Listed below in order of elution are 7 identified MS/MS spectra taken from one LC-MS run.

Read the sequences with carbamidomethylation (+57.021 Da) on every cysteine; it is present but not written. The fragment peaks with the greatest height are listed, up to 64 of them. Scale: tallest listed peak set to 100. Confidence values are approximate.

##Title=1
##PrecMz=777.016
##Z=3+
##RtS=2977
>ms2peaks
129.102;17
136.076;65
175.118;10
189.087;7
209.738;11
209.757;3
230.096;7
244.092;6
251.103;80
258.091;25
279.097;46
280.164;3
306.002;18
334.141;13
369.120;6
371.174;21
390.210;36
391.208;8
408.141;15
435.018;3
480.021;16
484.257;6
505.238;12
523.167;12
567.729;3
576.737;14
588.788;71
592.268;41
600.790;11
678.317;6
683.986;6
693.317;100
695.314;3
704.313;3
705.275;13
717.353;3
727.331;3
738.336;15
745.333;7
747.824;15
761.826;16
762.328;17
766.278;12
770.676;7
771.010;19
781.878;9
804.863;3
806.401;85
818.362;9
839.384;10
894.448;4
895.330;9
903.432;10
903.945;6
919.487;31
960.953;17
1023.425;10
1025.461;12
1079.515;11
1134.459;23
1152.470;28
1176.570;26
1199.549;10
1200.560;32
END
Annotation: 175.118 is y1 +R; 390.210 is y3 +SQ; 505.238 is y4 +D; 592.268 is y5 +S; 693.317 is y6 +T; 806.401 is y7 +L; 919.487 is y8 +I; 1079.515 is y9 +C; 1176.570 is y10 +P; 588.788 is y10 2+; 717.353 is y12 2+ +KE; 781.878 is y13 2+ +E; 839.384 is y14 2+ +D; 903.432 is y15 2+ +K; 960.953 is y16 2+ +D; 1025.461 is y17 2+ +E; 683.986 is y17 3+; 738.336 is y18 3+ +Y; 279.097 is b2 +DY; 408.141 is b3 +E; 523.167 is b4 +D; 895.330 is b7 +KDE; 1023.425 is b8 +K; 1152.470 is b9 +E; 576.737 is b9 2+; 705.275 is b11 2+ +PC; 761.826 is b12 2+ +I; 818.362 is b13 2+ +L; 1134.459 is b9-H2O; 567.729 is b9-H2O 2+; 251.103 is a2; 770.676 is precursor-H2O 3+; 771.010 is precursor-NH3 3+; 189.087 is internal TS; 230.096 is internal PC-CO; 258.091 is internal PC; 371.174 is internal PCI; 484.257 is internal PCIL; 136.076 is Imm-Y; 762.328 is b12 2+ M+1
Match: DYEDKDEKEPCILTSDSQR isolated at M+1
Match probability: 0.99
PTMs: only the fixed ones; Share of listed intensity explained: 81%; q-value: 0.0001

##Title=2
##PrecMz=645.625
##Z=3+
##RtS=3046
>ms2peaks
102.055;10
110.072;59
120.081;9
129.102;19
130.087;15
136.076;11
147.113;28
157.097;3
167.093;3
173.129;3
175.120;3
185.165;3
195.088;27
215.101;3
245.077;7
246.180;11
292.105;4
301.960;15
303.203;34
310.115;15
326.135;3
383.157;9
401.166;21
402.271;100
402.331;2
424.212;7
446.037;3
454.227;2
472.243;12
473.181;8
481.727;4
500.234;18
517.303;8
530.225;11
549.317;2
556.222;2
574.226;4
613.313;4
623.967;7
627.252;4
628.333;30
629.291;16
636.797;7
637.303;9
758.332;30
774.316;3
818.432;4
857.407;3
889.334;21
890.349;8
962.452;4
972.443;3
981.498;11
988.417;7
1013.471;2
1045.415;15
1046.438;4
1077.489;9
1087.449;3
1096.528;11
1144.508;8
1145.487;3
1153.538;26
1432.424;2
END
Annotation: 147.113 is y1 +K; 613.313 is y4 +YM[Oxidation]R; 424.212 is y6 2+ +SF; 962.452 is y7 +D; 481.727 is y7 2+; 530.225 is b4; 629.291 is b5 +V; 758.332 is b6 +E; 857.407 is b7 +V; 972.443 is b8 +D; 1087.449 is b9 +D; 129.102 is y1-H2O; 130.087 is y1-NH3; 549.317 is y4-CH4SO; 1013.471 is y8-CH4SO; 102.055 is Imm-E; 120.081 is Imm-F; 136.076 is Imm-Y
Match: REEDVEVDDSFYM[Oxidation]RK isolated at M+1
Match probability: 0.99
PTMs: oxidation on M13; Share of listed intensity explained: 24%; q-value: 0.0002

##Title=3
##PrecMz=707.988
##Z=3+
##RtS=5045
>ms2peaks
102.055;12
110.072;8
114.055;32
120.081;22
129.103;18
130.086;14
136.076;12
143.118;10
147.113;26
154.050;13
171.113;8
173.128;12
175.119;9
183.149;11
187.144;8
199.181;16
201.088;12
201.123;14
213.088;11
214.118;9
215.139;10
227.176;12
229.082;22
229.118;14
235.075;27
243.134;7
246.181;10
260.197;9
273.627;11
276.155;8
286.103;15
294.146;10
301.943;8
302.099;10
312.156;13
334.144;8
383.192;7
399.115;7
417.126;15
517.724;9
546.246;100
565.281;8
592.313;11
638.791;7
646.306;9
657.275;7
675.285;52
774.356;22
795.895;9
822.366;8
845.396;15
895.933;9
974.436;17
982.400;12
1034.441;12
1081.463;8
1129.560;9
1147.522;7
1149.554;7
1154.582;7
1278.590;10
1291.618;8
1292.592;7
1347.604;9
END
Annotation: 175.119 is y1 +R; 546.246 is y4 +PNC; 273.627 is y4 2+; 675.285 is y5 +E; 774.356 is y6 +V; 845.396 is y7 +A; 974.436 is y8 +E; 235.075 is b2 +SM[Oxidation]; 334.144 is b3 +V; 1034.441 is b8; 517.724 is b8 2+; 1147.522 is b9 +I; 638.791 is b10 2+ +E; 1347.604 is b11 +A; 657.275 is y5-H2O; 102.055 is Imm-E; 110.072 is Imm-H; 120.081 is Imm-F
Match: SM[Oxidation]VWEHFTIEAVEPNCR isolated at M+1
Match probability: 0.99
PTMs: oxidation on M2; Share of listed intensity explained: 41%; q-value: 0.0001

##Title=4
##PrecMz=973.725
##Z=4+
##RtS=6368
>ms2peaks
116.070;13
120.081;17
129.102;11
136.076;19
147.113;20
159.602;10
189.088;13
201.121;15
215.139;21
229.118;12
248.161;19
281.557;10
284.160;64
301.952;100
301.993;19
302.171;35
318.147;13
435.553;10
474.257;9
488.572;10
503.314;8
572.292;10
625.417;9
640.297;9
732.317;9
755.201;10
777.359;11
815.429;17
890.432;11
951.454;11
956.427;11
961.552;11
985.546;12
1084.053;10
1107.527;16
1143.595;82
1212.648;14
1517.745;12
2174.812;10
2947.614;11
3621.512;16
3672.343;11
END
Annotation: 147.113 is y1 +K; 248.161 is y2 +T; 640.297 is y5 +YND; 777.359 is y6 +H; 890.432 is y7 +I; 1143.595 is y10 +PGV; 572.292 is y10 2+; 1517.745 is y13 +TCI; 189.088 is b2 +ST; 302.171 is b3 +L; 129.102 is y1-H2O; 116.070 is y2-NH3 2+; 284.160 is b3-H2O; 215.139 is internal TL; 120.081 is Imm-F; 136.076 is Imm-Y
Match: STLLTM[Oxidation]LTGTHSEAASYEFTTLTCIPGVIHYNDTK isolated at M+3
Match probability: 0.90
PTMs: oxidation on M6; Share of listed intensity explained: 48%; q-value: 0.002

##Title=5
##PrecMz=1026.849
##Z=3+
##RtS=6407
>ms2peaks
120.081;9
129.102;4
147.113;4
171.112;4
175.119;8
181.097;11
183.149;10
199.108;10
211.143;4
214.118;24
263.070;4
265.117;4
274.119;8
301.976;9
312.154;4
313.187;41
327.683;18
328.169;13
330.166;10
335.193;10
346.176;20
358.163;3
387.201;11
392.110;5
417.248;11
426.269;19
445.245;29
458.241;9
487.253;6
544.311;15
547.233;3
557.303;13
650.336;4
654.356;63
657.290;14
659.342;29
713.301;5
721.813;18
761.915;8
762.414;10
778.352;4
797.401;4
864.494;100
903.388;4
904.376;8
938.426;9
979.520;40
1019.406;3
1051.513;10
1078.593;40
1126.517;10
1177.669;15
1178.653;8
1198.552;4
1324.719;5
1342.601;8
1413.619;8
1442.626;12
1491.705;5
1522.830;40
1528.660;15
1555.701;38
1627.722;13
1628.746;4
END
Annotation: 175.119 is y1 +R; 557.303 is y5; 654.356 is y6 +P; 327.683 is y6 2+; 864.494 is y8 +PL; 979.520 is y9 +D; 1078.593 is y10 +V; 1177.669 is y11 +V; 1324.719 is y12 +F; 1522.830 is y14 +PT; 761.915 is y14 2+; 938.426 is b9; 1051.513 is b10 +L; 1198.552 is b11 +M[Oxidation]; 657.290 is b12 2+ +D; 1442.626 is b13 +E; 721.813 is b13 2+; 1555.701 is b14 +I; 778.352 is b14 2+; 346.176 is b7-H2O 2+; 713.301 is b13-NH3 2+; 1491.705 is b14-CH4SO; 171.112 is internal GL; 181.097 is internal PT-H2O; 183.149 is internal IP-CO; 199.108 is internal PT; 211.143 is internal IP; 263.070 is internal M[Oxidation]D; 312.154 is internal VDP; 358.163 is internal DEI; 392.110 is internal M[Oxidation]DE; 445.245 is internal PTFV; 544.311 is internal PTFVV; 659.342 is internal PTFVVD; 120.081 is Imm-F; 762.414 is y14 2+ M+1
Match: ILHSGNSDNLM[Oxidation]DEIPTFVVDPLPPGLDR isolated at M+1
Match probability: 0.99
PTMs: oxidation on M11; Share of listed intensity explained: 70%; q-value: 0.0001; Species: Arabidopsis thaliana

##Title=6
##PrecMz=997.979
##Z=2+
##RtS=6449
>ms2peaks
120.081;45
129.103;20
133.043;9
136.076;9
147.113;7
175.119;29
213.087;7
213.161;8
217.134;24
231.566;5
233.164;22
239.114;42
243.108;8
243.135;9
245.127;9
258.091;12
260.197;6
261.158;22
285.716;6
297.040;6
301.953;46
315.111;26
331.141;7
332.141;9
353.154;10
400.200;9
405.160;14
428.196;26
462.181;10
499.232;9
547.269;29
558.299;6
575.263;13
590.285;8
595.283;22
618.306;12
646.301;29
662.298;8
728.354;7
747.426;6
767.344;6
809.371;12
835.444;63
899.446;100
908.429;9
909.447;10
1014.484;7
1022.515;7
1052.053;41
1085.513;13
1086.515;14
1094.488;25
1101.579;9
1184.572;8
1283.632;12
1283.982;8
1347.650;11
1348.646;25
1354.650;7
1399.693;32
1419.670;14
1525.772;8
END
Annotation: 175.119 is y1 +R; 899.446 is y7; 1014.484 is y8 +D; 1085.513 is y9 +A; 1184.572 is y10 +V; 1347.650 is y11 +Y; 245.127 is b2 +FP; 405.160 is b3 +C; 462.181 is b4 +G; 575.263 is b5 +L; 646.301 is b6 +A; 809.371 is b7 +Y; 908.429 is b8 +V; 1094.488 is b10 +AD; 728.354 is y5-NH3; 835.444 is y7-CH4SO; 499.232 is y8-NH3 2+; 217.134 is a2; 547.269 is a5; 618.306 is a6; 315.111 is internal PCG; 331.141 is internal CGL; 428.196 is internal PCGL; 662.298 is internal PCGLAY; 120.081 is Imm-F; 133.043 is Imm-C(cam); 136.076 is Imm-Y; 1086.515 is y9 M+1; 1348.646 is y11 M+1
Match: FPCGLAYVADPGYM[Oxidation]LFR isolated at M+2
Match probability: 0.90
PTMs: oxidation on M14; Share of listed intensity explained: 57%; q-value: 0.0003

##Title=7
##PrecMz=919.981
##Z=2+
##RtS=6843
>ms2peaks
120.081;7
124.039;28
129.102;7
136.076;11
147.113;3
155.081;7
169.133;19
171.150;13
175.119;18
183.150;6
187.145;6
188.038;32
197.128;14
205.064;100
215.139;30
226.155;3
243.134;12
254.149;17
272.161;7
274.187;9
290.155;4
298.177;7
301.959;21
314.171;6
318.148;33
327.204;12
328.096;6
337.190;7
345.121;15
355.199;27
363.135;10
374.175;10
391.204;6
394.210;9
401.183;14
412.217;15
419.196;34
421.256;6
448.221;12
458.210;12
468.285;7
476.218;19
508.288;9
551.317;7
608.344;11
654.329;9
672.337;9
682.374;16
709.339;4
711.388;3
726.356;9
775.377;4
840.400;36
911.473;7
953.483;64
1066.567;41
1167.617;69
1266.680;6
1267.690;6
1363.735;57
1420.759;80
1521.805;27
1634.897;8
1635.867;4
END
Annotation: 175.119 is y1 +R; 274.187 is y2 +V; 421.256 is y3 +F; 508.288 is y4 +S; 726.356 is y5 +W[Dioxidation]; 840.400 is y6 +N; 953.483 is y7 +L; 1066.567 is y8 +I; 1167.617 is y9 +T; 1266.680 is y10 +V; 1363.735 is y11 +P; 682.374 is y11 2+; 1420.759 is y12 +G; 1521.805 is y13 +T; 1634.897 is y14 +L; 205.064 is b2 +GM[Oxidation]; 318.148 is b3 +L; 419.196 is b4 +T; 476.218 is b5 +G; 672.337 is b7 +PV; 254.149 is b3-CH4SO; 355.199 is b4-CH4SO; 401.183 is b4-H2O; 412.217 is b5-CH4SO; 458.210 is b5-H2O; 608.344 is b7-CH4SO; 654.329 is b7-H2O; 290.155 is a3; 391.204 is a4; 448.221 is a5; 155.081 is internal GP; 169.133 is internal PV-CO; 187.145 is internal LT-CO; 197.128 is internal PV; 215.139 is internal LT; 272.161 is internal LTG; 298.177 is internal PVT; 120.081 is Imm-F; 1267.690 is y10 M+1
Match: GM[Oxidation]LTGPVTILNW[Dioxidation]SFVR
Match probability: 0.90
PTMs: oxidation on M2 and dioxidation on W12; Share of listed intensity explained: 78%; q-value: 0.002

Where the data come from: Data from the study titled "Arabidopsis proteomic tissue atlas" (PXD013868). The sample comes from Arabidopsis thaliana. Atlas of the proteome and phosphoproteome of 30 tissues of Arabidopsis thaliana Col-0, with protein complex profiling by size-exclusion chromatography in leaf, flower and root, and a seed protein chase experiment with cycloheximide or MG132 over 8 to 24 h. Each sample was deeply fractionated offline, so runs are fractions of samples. Experimental condition: strain: Columbia-0; genotype: wild type. Proteins were cut into peptides with trypsin. Note that the data were acquired on Q Exactive HF with HCD fragmentation.